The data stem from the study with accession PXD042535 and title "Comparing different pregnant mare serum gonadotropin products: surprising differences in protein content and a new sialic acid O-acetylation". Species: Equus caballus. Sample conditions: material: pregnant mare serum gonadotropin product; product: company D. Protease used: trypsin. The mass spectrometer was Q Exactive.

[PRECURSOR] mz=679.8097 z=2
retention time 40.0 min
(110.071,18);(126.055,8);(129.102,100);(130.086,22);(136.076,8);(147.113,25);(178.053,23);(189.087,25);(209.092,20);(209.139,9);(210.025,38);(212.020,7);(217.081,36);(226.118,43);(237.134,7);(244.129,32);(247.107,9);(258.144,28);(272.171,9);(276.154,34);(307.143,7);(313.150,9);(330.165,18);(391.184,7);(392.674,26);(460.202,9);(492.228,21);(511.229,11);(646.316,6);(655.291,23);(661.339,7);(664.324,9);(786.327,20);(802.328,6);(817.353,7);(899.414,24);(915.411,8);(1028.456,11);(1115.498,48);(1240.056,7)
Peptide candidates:
1. DKSEIMYTDEK 99%
Elemental formula: C57H91N13O23S | Matched intensity: 69% | Cleavages seen: 9 of 10 | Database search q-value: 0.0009 | Taxon: Equus caballus | Measured neutral mass: 1357.605 Da | Termini: one end was not made by the enzyme
Annotation:
147.113: y1
276.154: y2
391.184: y3
492.228: y4
655.291: y5
786.327: y6
899.414: y7
1028.456: y8
1115.498: y9
244.129: b2
460.202: b4
129.102: y1-H2O
130.086: y1-NH3
258.144: y2-H2O
226.118: b2-H2O
313.150: b3-H2O
189.087: internal-SE-CO
217.081: internal-SE
330.165: internal-SEI
136.076: imm. Y